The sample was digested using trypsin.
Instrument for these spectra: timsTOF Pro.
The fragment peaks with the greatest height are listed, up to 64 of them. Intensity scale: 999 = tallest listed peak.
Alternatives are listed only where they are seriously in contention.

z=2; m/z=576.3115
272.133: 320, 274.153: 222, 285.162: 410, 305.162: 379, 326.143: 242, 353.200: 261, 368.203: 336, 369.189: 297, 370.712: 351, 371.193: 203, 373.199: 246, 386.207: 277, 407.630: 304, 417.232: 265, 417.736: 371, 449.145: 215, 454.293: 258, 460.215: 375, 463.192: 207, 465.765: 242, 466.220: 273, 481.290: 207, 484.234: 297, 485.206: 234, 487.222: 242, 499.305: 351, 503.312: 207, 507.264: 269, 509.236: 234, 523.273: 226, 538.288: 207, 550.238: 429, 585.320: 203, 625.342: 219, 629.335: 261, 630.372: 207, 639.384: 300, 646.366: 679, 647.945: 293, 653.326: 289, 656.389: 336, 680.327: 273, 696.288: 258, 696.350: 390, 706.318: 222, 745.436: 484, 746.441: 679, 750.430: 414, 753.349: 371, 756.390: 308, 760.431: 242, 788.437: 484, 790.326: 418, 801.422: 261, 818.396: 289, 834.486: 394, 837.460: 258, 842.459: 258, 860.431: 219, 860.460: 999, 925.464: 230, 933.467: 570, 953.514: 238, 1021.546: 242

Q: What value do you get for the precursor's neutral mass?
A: Applying (m/z − 1.00728) × 2 yields 1150.608 Da.

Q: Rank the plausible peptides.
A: YKDVFLPNR
Conf.: almost certain

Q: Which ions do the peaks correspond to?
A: y2-NH3 at 272.133, b2-H2O at 274.153, y3-H2O at 368.203, y3-NH3 at 369.189, y3 at 386.207, y4-H2O at 481.290, y4 at 499.305, y5-NH3 at 629.335, y5 at 646.366, b5 at 653.326, y6 at 745.436, y7-H2O at 842.459, y7 at 860.460